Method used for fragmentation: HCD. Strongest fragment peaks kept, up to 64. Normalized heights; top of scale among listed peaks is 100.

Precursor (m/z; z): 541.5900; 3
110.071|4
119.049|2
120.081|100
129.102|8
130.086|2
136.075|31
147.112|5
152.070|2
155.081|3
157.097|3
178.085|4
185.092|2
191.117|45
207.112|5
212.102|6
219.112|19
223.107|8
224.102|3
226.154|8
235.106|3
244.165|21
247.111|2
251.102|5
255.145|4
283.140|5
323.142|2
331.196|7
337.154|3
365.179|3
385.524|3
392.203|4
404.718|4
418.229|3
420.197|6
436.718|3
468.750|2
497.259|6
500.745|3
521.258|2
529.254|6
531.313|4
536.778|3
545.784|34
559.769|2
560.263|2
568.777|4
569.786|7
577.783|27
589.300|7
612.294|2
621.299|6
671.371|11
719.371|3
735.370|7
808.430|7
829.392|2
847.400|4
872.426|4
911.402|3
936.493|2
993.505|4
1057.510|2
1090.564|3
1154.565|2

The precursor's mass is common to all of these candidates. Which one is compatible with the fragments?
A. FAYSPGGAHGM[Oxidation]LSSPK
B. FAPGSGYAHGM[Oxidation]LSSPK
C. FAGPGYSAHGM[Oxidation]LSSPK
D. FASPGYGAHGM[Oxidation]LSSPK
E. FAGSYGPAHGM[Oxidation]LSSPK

A, peptide FAYSPGGAHGM[Oxidation]LSSPK. b and y ions that find a matching peak: 15 for A, 9 for B, 9 for C, 10 for D and 9 for E.

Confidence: 99%
Fragment assignments:
m/z 147.112: y1+
m/z 244.165: y2+
m/z 331.196: y3+
m/z 418.229: y4+
m/z 531.313: y5+
m/z 735.370: y7+
m/z 872.426: y8+
m/z 436.718: y8++
m/z 500.745: y10++
m/z 1057.510: y11+
m/z 529.254: y11++
m/z 1154.565: y12+
m/z 577.783: y12++
m/z 621.299: y13++
m/z 219.112: b2+
m/z 129.102: y1-H2O+
m/z 130.086: y1-NH3+
m/z 226.154: y2-H2O+
m/z 157.097: y3-H2O++
m/z 671.371: y7-CH4SO+
m/z 808.430: y8-CH4SO+
m/z 404.718: y8-CH4SO++
m/z 936.493: y10-CH4SO+
m/z 468.750: y10-CH4SO++
m/z 993.505: y11-CH4SO+
m/z 497.259: y11-CH4SO++
m/z 1090.564: y12-CH4SO+
m/z 545.784: y12-CH4SO++
m/z 568.777: y12-H2O++
m/z 589.300: y13-CH4SO++
m/z 612.294: y13-H2O++
m/z 191.117: a2+
m/z 155.081: internal-PG
m/z 185.092: internal-SP
m/z 207.112: internal-AY-CO
m/z 212.102: internal-PGG
m/z 223.107: internal-YS-CO
m/z 235.106: internal-AY
m/z 251.102: internal-YS
m/z 283.140: internal-PGGA
m/z 420.197: internal-PGGAH
m/z 110.071: Imm-H
m/z 120.081: Imm-F
m/z 136.075: Imm-Y